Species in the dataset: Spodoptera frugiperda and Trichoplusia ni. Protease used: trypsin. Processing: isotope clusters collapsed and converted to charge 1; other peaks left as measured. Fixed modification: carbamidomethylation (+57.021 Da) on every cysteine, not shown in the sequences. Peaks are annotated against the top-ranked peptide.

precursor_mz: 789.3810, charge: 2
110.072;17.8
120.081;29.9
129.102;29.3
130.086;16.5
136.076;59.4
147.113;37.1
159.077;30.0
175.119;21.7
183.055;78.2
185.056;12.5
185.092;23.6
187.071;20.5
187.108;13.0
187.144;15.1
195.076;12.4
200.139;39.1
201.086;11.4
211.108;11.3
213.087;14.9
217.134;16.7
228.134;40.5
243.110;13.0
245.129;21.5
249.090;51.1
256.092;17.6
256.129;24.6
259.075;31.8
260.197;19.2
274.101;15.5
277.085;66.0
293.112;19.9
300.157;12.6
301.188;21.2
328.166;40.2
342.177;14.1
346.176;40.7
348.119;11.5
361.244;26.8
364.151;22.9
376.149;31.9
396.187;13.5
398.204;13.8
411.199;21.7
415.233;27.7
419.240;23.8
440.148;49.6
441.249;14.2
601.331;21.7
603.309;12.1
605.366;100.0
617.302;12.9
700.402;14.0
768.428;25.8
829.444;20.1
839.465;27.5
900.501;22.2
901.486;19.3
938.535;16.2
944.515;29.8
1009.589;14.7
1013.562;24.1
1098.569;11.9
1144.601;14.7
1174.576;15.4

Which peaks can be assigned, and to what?
120.08 → imm. F
129.10 → y1-H2O
130.09 → y1-NH3
136.08 → imm. Y
147.11 → y1
213.09 → b2-CH4SO
249.09 → a2
259.08 → b2-H2O
260.20 → y2
277.09 → b2
300.16 → internal-EAV
328.17 → internal-PFT-H2O
346.18 → internal-PFT
361.24 → y3
364.15 → internal-YEA
376.15 → b3-CH4SO
440.15 → b3
605.37 → y5
768.43 → y6
839.47 → y7
938.54 → y8

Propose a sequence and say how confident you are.
M[Oxidation]EYEAVAYPFTIK (prob. 99%)